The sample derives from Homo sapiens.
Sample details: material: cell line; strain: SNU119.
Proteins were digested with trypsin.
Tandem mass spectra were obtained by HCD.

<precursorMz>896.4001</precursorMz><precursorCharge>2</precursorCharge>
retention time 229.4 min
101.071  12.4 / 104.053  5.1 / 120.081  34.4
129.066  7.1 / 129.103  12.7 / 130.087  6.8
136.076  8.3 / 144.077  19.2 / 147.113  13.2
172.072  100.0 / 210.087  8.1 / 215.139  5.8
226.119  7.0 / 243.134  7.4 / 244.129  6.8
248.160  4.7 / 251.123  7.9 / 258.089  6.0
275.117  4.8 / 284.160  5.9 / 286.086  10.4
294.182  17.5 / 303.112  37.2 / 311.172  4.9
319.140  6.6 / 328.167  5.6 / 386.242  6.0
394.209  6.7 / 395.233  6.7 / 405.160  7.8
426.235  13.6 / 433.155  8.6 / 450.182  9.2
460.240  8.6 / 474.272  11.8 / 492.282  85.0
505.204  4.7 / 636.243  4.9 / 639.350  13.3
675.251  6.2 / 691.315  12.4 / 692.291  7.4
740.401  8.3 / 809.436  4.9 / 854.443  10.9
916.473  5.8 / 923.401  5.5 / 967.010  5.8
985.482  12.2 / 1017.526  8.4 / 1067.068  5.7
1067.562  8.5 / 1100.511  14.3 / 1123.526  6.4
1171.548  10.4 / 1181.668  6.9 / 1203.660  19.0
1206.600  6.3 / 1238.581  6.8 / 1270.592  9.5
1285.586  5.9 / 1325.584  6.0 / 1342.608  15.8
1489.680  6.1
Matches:
  [+43.0058]-QMFGNADMNTFPTFK	0.99
PTMs: carbamylation on the N-terminus | Chemical formula: C79H114N20O24S2 | Intensity explained: 67% | Backbone bonds with an ion: 14 of 14 | Source protein: ATP synthase peripheral stalk subunit F6, mitochondrial (ATP5PF, P18859) | Taxon: Homo sapiens | Measured neutral mass: 1790.786 Da | Stretches of unproven order: none
Fragment assignments: Imm-Q = 101.071, Imm-M = 104.053, Imm-F = 120.081, y1-H2O = 129.103, y1-NH3 = 130.087, a1 = 144.077, y1 = 147.113, b1 = 172.072, a2 = 275.117, b2-NH3 = 286.086, y2 = 294.182, b2 = 303.112, int. FGN = 319.140, y3 = 395.233, b3-NH3 = 433.155, b3 = 450.182, y4-H2O = 474.272, y4 = 492.282, y5 = 639.350, b6-NH3 = 675.251, y6 = 740.401, y7 = 854.443, y8 = 985.482, y9 = 1100.511, y10 = 1171.548, y11 = 1285.586, y12-NH3 = 1325.584, y12 = 1342.608, y13 = 1489.680